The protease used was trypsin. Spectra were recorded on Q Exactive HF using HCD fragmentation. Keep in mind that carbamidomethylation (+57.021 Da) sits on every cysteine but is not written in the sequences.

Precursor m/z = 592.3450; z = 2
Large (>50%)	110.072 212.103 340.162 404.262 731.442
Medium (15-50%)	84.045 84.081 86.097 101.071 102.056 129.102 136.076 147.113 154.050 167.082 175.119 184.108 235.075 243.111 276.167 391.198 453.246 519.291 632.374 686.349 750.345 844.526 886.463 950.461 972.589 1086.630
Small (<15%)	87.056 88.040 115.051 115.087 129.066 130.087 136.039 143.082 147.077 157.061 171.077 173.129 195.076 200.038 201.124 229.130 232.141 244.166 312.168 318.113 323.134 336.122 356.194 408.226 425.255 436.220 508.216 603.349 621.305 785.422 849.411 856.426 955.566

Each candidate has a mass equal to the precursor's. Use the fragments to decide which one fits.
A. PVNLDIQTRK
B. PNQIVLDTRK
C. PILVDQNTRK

Which one? B, PNQIVLDTRK. The b and y ions that match come to 4 for A, 11 for B and 4 for C.

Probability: 99%
What each peak is: 147.11 y1 | 404.26 y3 | 519.29 y4 | 632.37 y5 | 731.44 y6 | 844.53 y7 | 972.59 y8 | 1086.63 y9 | 212.10 b2 | 340.16 b3 | 453.25 b4 | 129.10 y1-H2O | 130.09 y1-NH3 | 955.57 y8-NH3 | 195.08 b2-NH3 | 323.13 b3-NH3 | 436.22 b4-NH3 | 184.11 a2 | 312.17 a3 | 243.11 internal NQ | 356.19 internal NQI | 84.05 Q-NH3 immonium | 84.08 K-NH3 immonium | 86.10 L/I immonium | 87.06 N immonium | 88.04 D immonium | 101.07 Q immonium